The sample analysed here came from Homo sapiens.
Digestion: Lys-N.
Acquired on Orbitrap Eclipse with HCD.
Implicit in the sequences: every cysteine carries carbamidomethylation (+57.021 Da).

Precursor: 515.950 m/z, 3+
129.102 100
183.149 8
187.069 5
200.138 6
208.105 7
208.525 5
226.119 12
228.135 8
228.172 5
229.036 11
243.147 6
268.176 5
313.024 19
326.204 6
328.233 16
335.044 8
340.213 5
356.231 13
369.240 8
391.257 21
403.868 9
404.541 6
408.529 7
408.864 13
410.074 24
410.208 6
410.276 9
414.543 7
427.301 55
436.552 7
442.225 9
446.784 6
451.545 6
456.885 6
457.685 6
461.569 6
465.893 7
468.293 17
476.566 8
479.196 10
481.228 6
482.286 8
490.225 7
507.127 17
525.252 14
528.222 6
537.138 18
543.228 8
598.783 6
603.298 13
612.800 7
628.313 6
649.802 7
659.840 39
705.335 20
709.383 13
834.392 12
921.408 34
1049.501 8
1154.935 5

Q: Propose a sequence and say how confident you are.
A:
1. KVIGVKSEGEIARC, almost certain, 99%

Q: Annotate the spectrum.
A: 228.172 is b2 | 525.252 is y9++ | 603.298 is y11++ | 659.840 is y12++ | 705.335 is y6 | 709.383 is y13++ | 921.408 is y8 | 1049.501 is y9

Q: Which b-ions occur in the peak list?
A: b2.

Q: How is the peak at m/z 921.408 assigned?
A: Assignment for m/z 921.408: y8, i.e. the last 8 residues (SEGEIARC), charge 1+.

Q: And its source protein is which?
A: Rab GDP dissociation inhibitor beta (GDI2, P50395), residues 264 to 277.